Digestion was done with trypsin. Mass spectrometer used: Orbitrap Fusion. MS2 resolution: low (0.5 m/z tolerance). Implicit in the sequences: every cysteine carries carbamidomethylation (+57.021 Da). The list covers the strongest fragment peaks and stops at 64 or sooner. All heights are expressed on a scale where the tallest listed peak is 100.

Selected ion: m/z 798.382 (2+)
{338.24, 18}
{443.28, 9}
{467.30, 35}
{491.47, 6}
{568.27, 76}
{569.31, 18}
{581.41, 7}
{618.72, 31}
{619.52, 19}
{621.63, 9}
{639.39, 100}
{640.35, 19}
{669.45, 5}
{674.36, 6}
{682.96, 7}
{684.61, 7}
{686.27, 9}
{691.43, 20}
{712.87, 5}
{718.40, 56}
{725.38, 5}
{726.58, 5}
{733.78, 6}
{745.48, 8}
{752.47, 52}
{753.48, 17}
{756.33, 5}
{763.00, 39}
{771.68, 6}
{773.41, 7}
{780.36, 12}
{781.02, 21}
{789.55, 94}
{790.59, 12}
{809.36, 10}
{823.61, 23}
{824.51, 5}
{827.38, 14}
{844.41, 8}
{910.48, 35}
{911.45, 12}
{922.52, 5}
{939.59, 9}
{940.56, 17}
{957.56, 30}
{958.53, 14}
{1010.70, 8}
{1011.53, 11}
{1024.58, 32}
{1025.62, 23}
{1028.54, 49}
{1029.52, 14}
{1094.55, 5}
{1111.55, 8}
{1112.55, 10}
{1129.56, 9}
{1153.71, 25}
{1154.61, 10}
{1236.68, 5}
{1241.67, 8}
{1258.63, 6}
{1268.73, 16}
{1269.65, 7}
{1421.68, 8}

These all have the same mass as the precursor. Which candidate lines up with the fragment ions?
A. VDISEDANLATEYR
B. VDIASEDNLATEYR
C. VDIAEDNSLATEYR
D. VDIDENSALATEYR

Answer: D (VDIDENSALATEYR). Matched b and y ions stand at 13 for A, 14 for B, 13 for C and 20 for D.

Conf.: 99%
Fragment ions:
y2+ 338.24
b4+ 443.28
y3+ 467.30
y4+ 568.27
y4+ 13C 569.31
y5+ 639.39
y5+ 13C 640.35
b6-NH3+ 669.45
b6+ 686.27
y12++ 691.43
a7+ 745.48
y6+ 752.47
y6+ 13C 753.48
b7-NH3+ 756.33
b7+ 773.41
prec-H2O++ 789.55
y7+ 823.61
y7+ 13C 824.51
b8-NH3+ 827.38
b8+ 844.41
y8+ 910.48
y8+ 13C 911.45
b9-H2O+ 939.59
b9-NH3+ 940.56
b9+ 957.56
b9+ 13C 958.53
b10-NH3+ 1011.53
y9+ 1024.58
y9+ 13C 1025.62
b10+ 1028.54
b10+ 13C 1029.52
b11-H2O+ 1111.55
b11-NH3+ 1112.55
b11+ 1129.56
y10+ 1153.71
y10+ 13C 1154.61
b12-NH3+ 1241.67
b12+ 1258.63
y11+ 1268.73
y11+ 13C 1269.65
b13+ 1421.68